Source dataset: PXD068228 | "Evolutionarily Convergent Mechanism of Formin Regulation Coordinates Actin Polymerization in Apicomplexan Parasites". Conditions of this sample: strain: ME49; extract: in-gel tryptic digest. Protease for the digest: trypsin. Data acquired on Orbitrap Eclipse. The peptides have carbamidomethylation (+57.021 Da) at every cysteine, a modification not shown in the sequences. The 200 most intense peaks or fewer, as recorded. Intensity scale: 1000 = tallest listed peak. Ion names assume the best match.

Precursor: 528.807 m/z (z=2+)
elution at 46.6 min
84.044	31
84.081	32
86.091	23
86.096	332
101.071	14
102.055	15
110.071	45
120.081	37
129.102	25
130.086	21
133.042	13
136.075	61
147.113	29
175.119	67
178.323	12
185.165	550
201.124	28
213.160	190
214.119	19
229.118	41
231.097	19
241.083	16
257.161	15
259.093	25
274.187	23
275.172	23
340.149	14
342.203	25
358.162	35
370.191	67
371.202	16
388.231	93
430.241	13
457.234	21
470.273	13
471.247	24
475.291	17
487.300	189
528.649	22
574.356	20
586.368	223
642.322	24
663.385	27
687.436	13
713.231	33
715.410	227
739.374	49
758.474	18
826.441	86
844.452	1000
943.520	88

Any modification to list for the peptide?
The answer is no.

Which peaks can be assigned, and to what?
| m/z | ion |
|---|---|
| 175.119 | y1 |
| 274.187 | y2 |
| 388.231 | y3 |
| 487.300 | y4 |
| 586.368 | y5 |
| 715.410 | y6 |
| 844.452 | y7 |
| 943.520 | y8 |
| 213.160 | b2 |
| 342.203 | b3 |
| 471.247 | b4 |
| 257.161 | y2-NH3 |
| 371.202 | y3-NH3 |
| 470.273 | y4-NH3 |
| 826.441 | y7-H2O |
| 185.165 | a2 |
| 201.124 | int VE-CO |
| 214.119 | int VN |
| 229.118 | int VE |
| 231.097 | int EE-CO |
| 241.083 | int EE-H2O |
| 259.093 | int EE |
| 340.149 | int VEE-H2O |
| 358.162 | int VEE |
| 457.234 | int VEEV |
| 84.044 | immonium E-H2O |
| 86.096 | immonium L/I |
| 102.055 | immonium E |

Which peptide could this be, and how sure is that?
LVEEVVNVR (99%)

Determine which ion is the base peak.
m/z 844.452 is y7: the last 7 residues (EEVVNVR), charge 1+.

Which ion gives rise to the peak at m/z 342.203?
That's b3 at m/z 342.203, in other words the first 3 residues (LVE), charge 1+.

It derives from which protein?
Cysteine repeat modular protein B (TGRH88_015880, A0A7J6KC99), residues 3985 to 3993.